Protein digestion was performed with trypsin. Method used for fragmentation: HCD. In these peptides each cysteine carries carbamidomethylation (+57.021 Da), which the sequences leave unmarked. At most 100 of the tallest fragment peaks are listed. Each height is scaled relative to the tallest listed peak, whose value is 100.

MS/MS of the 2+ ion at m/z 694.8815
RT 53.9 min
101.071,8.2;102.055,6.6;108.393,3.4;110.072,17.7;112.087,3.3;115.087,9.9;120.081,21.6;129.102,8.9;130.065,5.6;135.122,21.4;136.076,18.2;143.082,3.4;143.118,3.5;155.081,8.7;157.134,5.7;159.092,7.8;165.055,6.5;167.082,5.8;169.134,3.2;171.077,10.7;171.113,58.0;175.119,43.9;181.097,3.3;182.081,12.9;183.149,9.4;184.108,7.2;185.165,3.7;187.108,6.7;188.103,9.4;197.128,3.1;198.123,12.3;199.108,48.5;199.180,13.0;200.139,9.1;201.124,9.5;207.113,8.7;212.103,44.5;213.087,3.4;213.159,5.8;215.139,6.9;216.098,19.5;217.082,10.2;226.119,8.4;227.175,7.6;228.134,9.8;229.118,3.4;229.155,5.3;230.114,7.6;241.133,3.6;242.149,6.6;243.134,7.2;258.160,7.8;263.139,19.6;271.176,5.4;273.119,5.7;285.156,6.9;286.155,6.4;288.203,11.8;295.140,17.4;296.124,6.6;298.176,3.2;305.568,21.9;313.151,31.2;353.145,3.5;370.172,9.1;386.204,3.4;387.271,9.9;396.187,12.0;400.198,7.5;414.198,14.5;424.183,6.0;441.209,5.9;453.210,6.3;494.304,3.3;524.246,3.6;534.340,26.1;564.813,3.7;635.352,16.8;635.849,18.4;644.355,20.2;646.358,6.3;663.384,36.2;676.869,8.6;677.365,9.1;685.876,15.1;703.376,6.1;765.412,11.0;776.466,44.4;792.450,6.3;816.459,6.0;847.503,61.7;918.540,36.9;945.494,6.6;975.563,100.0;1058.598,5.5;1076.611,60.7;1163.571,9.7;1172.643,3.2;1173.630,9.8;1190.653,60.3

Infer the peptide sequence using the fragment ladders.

Precursor: m/z 694.8815; charge: 2+; neutral mass: 1387.748 Da.

Beginning at water plus a proton (19.018), read the y ions from the C-terminus:
y1 175.119: +156.101 = R
y2 288.203: +113.084 = L/I
y3 387.271: +99.068 = V
y4 534.340: +147.069 = F
y5 663.384: +129.044 = E
y6 776.466: +113.082 = L/I
y7 847.503: +71.037 = A
y8 918.540: +71.037 = A
y9 975.563: +57.023 = G
y10 1076.611: +101.048 = T
y11 1190.653: +114.042 = N
Difference between MH+ and the last y ion: 198.10 = a gap that could be P + T

b series, reading in from the N-terminus, initial value a proton (1.007):
b2 199.108: +198.101 = a gap that could be P + T
b3 313.151: +114.043 = N
b4 414.198: +101.047 = T

Sequence with mass gaps: <198.101>NTGAALEFVLR. Mass does not tell L from I, so L stands for either.

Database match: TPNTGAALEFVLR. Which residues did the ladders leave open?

TP accounts for the 198.101 gap (calc. 198.100).
The whole peptide comes to 1387.746 Da, against 1387.748 measured.

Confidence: confident
Explained peaks: 175.119: y1, 288.203: y2, 387.271: y3, 534.340: y4, 663.384: y5, 776.466: y6, 847.503: y7, 918.540: y8, 975.563: y9, 1076.611: y10, 1190.653: y11, 644.355: y12++, 199.108: b2, 313.151: b3, 414.198: b4, 271.176: y2-NH3, 646.358: y5-NH3, 1058.598: y10-H2O, 1172.643: y11-H2O, 1173.630: y11-NH3, 635.352: y12-H2O++, 635.849: y12-NH3++, 181.097: b2-H2O, 295.140: b3-H2O, 296.124: b3-NH3, 396.187: b4-H2O, 453.210: b5-H2O, 524.246: b6-H2O, 171.113: a2, 285.156: a3, 386.204: a4, 685.876: prec-H2O++, 115.087: AA-CO internal, 143.082: AA internal, 184.108: PN-CO internal, 185.165: VL-CO internal, 188.103: NT-CO internal, 212.103: PN internal, 213.159: VL internal, 215.139: LE-CO internal, 216.098: NT internal, 230.114: TGA internal, 243.134: LE internal, 273.119: NTG internal, 370.172: PNTG internal, 441.209: PNTGA internal, 102.055: imm E, 112.087: imm R-NH3, 120.081: imm F